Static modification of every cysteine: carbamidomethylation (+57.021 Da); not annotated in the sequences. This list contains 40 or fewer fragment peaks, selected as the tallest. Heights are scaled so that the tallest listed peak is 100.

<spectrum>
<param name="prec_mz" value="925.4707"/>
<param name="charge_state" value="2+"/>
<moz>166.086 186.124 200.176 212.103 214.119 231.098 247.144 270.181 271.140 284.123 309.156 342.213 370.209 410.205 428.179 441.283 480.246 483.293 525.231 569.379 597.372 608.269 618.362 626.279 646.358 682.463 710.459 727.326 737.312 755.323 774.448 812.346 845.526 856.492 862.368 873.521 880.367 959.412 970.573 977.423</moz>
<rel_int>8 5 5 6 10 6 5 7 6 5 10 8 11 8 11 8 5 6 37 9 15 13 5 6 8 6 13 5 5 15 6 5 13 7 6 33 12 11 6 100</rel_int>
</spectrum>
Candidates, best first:
- KVNVGVLYPPNTDTEGF | strong
Modifications: none | Elemental formula: C84H128N20O27 | Backbone bonds with an ion: 7 of 16 | Residues whose order the peaks leave open: K1-N3, G5-V6, P10-G16
Peak annotations:
* 166.086 = y1
* 186.124 = internal VN-CO
* 200.176 = a2
* 212.103 = internal PN
* 214.119 = internal VN
* 231.098 = internal TE
* 270.181 = internal GVL
* 271.140 = internal NVG
* 309.156 = internal PPN
* 342.213 = b3
* 370.209 = internal VNVG
* 410.205 = internal PPNT
* 428.179 = internal PNTD
* 441.283 = b4
* 525.231 = internal PPNTD
* 569.379 = a6
* 597.372 = b6
* 626.279 = internal PPNTDT
* 682.463 = a7
* 710.459 = b7
* 845.526 = a8
* 856.492 = b8-NH3
* 873.521 = b8
* 880.367 = y8
* 959.412 = y9-H2O
* 970.573 = b9
* 977.423 = y9

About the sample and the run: The sample under study is from Caenorhabditis elegans. Conditions of this sample: strain: syp-4::ha(ie29); gfp::cosa-1(meIs8); genotype: HA-tagged SYP-4, GFP-tagged COSA-1; material: meiotic nuclei from germline; time: young adult (48 hours after L1); medium: peptone-enriched nematode growth medium with E. coli OP50; treatment: bait: anti-HA antibody (SYP-4::HA); extract: anti-HA immunoprecipitation, in-gel digestion. Enzymatic digestion was performed using chymotrypsin.